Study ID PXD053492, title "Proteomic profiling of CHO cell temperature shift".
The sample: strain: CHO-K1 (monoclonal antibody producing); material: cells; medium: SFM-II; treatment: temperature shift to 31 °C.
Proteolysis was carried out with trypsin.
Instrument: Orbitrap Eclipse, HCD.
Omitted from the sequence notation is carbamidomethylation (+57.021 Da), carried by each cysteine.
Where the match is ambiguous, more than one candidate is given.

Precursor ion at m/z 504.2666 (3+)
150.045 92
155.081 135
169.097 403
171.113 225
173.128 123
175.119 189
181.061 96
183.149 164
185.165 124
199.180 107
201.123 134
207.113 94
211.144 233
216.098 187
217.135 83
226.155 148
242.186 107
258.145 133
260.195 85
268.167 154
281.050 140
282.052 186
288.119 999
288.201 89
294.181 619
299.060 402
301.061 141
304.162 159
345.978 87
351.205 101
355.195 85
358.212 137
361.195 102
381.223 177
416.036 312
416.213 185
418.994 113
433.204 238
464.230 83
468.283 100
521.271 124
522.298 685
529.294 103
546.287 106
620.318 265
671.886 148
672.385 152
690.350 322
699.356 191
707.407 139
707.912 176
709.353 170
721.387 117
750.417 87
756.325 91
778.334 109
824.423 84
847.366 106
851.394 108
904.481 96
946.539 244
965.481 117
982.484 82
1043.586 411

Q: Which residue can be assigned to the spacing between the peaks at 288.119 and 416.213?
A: The residue matching the gap of 128.094 is lysine (K), residue mass 128.095.

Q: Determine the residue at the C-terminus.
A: That is aspartate (D).

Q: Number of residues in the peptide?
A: 14 residues in total.

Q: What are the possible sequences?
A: IGTPTHDFILKPGD
ID confidence: secure, 99%

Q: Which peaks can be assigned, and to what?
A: 288.119 y3; 416.213 y4; 529.294 y5; 904.481 y8; 521.271 y9++; 620.318 y11++; 699.356 y13++; 171.113 b2; 304.162 b6++; 982.484 b9; 690.350 y13-H2O++; 351.205 b4-H2O; 851.394 b8-H2O